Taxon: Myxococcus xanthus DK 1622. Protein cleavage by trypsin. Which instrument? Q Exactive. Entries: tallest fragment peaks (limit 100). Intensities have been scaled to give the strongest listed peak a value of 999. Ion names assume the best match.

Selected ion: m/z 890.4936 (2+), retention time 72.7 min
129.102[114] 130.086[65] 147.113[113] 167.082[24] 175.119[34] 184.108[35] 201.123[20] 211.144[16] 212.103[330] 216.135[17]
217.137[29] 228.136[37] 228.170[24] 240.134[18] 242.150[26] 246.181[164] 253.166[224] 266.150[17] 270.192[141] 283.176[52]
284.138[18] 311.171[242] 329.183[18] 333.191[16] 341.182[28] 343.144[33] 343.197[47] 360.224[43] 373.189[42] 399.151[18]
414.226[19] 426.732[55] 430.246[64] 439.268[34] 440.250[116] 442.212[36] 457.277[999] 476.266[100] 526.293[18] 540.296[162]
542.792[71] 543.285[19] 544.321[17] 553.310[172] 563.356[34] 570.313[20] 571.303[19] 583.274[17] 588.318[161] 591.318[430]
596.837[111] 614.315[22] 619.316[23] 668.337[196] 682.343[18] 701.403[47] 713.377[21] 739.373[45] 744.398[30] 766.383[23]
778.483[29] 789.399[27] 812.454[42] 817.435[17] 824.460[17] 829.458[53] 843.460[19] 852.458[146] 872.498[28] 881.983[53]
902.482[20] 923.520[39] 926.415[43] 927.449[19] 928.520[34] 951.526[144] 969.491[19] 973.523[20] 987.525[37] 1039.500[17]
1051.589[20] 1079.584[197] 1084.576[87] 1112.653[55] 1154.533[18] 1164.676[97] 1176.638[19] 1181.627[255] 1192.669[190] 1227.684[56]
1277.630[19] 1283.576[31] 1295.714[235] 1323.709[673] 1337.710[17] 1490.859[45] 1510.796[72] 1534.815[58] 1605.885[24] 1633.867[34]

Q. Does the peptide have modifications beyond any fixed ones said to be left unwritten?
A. No, nothing to report.

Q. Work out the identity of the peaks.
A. 147.11 -> y1 +K | 246.18 -> y2 +V | 360.22 -> y3 +N | 457.28 -> y4 +P | 588.32 -> y5 +M | 701.40 -> y6 +L | 829.46 -> y7 +Q | 928.52 -> y8 +V | 1112.65 -> y10 +AL | 1227.68 -> y11 +D | 1510.80 -> y14 +PAD | 270.19 -> b2 +LR | 553.31 -> b5 +PAD | 668.34 -> b6 +D | 739.37 -> b7 +A | 852.46 -> b8 +L | 426.73 -> b8 2+ | 951.53 -> b9 +V | 476.27 -> b9 2+ | 1079.58 -> b10 +Q | 540.30 -> b10 2+ | 1192.67 -> b11 +L | 596.84 -> b11 2+ | 1323.71 -> b12 +M | 1534.82 -> b14 +PN | 1633.87 -> b15 +V | 817.44 -> b15 2+ | 129.10 -> y1-H2O | 130.09 -> y1-NH3 | 228.17 -> y2-H2O | 343.20 -> y3-NH3 | 439.27 -> y4-H2O | 440.25 -> y4-NH3 | 253.17 -> b2-NH3 | 824.46 -> a8 | 1051.59 -> a10 | 1164.68 -> a11 | 1295.71 -> a12 | 1605.89 -> a15 | 881.98 -> prec-NH3 2+ | 184.11 -> internal PN-CO | 212.10 -> internal PN | 228.14 -> internal VQ | 242.15 -> internal QL | 311.17 -> internal PNV | 343.14 -> internal MPN | 373.19 -> internal QLM | 399.15 -> internal PADD | 442.21 -> internal MPNV | 583.27 -> internal PADDAL

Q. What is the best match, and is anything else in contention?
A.
  LRPADDALVQLMPNVK [very strong]
Likely also present: GSIGVEAVSKPPIVGVPPGSVAEQAGLR (3+), giving 175.12 -> y1 | 544.32 -> y5 | 614.32 -> b7 | 744.40 -> y7 | 987.53 -> y10 | 1084.58 -> y11 | 1181.63 -> y12 | 1337.71 -> y14 | 1490.86 -> b16